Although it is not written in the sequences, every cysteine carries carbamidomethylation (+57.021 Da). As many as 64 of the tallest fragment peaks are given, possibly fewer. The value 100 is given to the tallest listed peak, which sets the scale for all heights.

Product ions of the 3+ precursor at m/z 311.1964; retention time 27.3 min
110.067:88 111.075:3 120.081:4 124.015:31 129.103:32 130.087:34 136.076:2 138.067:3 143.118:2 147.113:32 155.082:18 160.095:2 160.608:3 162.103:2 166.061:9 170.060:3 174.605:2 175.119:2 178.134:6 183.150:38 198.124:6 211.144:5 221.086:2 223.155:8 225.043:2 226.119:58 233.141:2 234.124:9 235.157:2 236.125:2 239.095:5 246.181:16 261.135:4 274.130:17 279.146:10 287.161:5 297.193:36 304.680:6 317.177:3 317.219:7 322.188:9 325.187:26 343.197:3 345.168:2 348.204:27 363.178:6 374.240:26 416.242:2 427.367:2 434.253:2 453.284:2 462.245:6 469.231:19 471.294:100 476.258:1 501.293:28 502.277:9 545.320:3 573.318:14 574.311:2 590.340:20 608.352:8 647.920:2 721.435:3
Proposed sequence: IPLHPGAVK - high
Mods: none
Chemical formula: C44H74N12O10
Error: +2.4 ppm
Explained intensity: 53%
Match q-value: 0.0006
Protein: TAXI family TRAP transporter solute receptor (HMPREF9195_02351, A0AA87TDX4)
Identified fragments:
y(1)-H2O: 129.10
y(1)-NH3: 130.09
y(1): 147.11
a(2): 183.15
b(2): 211.14
int(PGA): 226.12
y(2): 246.18
y(6)++: 304.68
y(3): 317.22
int(PGAV): 325.19
int(PLH): 348.20
int(HPGA): 363.18
y(4): 374.24
y(5): 471.29
int(PLHPG): 502.28
int(PLHPGA): 573.32
y(6): 608.35
y(7): 721.44

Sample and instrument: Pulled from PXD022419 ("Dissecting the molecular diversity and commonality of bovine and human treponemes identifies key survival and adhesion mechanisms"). The sample: material: cell pellet. Digested with trypsin. Data were collected on Q Exactive.